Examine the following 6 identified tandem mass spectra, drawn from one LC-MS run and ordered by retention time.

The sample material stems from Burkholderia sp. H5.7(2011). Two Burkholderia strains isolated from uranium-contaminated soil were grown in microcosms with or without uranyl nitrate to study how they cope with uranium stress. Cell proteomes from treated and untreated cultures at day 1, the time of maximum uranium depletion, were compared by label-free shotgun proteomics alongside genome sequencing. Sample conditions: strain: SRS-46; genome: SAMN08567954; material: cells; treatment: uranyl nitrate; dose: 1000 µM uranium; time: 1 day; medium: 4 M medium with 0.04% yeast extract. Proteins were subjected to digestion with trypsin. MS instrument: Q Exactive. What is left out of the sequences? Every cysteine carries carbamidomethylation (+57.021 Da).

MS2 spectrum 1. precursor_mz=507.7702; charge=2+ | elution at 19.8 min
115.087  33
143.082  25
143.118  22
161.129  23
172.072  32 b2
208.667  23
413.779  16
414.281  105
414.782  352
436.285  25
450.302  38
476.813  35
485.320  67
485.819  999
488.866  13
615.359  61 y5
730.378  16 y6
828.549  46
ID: GNLDPSKQR - 0.90
Calculated monoisotopic mass: 1013.5254 Da
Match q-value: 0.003
Neutral mass: 1013.526 Da

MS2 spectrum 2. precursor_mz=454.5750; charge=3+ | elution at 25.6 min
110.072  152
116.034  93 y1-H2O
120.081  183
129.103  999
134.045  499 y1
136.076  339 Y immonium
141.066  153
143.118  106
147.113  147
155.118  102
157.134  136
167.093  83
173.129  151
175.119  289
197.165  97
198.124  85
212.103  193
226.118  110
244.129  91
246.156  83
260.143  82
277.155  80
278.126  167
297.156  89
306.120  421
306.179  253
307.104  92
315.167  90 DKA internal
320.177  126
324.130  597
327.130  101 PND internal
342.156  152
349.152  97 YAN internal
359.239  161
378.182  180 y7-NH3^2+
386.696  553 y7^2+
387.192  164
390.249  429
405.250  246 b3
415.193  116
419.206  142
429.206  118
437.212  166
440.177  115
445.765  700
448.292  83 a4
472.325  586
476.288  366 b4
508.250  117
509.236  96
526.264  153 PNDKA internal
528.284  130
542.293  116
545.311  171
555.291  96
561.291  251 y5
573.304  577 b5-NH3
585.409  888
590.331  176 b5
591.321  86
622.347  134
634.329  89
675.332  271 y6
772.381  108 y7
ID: KLYANPNDKALD - 0.99
Calculated monoisotopic mass: 1360.6987 Da
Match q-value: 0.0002
Neutral mass: 1360.703 Da

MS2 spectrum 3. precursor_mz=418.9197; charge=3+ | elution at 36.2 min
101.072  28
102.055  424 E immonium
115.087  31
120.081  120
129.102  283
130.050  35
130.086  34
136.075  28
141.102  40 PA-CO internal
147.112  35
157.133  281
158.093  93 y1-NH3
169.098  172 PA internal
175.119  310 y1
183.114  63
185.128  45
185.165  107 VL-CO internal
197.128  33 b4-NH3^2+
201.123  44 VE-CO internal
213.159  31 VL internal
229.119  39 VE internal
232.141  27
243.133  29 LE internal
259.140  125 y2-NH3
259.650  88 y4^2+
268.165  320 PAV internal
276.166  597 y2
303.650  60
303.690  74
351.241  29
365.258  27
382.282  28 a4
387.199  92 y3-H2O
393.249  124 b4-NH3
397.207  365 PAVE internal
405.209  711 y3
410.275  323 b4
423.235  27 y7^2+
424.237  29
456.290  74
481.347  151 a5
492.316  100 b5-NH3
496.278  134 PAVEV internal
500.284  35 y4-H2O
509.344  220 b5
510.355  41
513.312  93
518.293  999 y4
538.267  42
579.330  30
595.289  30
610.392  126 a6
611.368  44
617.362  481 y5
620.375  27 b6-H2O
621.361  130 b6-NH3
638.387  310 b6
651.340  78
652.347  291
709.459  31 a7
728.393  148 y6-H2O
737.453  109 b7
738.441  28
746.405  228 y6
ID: KLPAVEVLETR - 0.99
Calculated monoisotopic mass: 1253.7343 Da
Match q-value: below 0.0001
Neutral mass: 1253.737 Da

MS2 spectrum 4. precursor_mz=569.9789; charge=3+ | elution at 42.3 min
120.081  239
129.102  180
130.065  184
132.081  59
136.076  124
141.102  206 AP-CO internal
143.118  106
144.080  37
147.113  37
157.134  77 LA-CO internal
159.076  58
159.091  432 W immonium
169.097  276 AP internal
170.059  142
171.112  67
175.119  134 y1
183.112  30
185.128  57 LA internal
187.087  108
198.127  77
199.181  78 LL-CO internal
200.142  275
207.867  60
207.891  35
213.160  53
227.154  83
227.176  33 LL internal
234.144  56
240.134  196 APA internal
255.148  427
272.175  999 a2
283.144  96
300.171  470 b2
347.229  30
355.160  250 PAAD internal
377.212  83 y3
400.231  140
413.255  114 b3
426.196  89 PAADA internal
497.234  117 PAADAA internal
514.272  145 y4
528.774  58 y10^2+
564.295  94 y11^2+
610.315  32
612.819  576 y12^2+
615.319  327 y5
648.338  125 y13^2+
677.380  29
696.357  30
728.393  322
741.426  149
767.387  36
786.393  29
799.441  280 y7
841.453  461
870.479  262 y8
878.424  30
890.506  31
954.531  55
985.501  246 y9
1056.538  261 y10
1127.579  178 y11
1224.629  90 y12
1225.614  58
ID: WLLAPAADAAITHTTR - 0.95
Calculated monoisotopic mass: 1706.9104 Da
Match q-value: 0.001
Neutral mass: 1706.915 Da

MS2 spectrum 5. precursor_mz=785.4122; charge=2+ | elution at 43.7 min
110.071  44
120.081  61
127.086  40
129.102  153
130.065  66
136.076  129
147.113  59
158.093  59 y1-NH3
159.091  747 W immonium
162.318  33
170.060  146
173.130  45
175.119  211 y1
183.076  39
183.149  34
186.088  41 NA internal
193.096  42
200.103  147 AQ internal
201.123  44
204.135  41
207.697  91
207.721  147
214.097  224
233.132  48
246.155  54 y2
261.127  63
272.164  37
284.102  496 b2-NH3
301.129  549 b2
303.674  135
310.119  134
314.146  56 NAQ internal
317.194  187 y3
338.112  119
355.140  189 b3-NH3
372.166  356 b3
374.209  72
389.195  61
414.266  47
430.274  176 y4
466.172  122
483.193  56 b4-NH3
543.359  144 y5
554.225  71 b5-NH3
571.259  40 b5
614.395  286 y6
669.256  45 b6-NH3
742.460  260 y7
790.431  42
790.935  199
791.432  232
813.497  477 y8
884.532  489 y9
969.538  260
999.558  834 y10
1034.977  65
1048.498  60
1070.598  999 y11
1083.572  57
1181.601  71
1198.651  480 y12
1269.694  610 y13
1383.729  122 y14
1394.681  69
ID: WNAQADAAQALLAAR - 0.99
Calculated monoisotopic mass: 1568.8059 Da
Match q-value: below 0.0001
Neutral mass: 1568.810 Da

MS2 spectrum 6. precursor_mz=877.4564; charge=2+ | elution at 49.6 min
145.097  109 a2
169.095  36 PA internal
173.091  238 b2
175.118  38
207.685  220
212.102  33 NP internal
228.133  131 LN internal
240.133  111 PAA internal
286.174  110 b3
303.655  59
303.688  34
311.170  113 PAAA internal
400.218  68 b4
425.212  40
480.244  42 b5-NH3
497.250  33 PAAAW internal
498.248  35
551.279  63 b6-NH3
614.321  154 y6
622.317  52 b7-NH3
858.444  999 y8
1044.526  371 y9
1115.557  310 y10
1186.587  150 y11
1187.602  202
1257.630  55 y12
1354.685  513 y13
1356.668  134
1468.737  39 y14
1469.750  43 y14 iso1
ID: TALNPAAAWPFPTGSRP - 0.99
Calculated monoisotopic mass: 1752.8948 Da
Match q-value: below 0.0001
Neutral mass: 1752.898 Da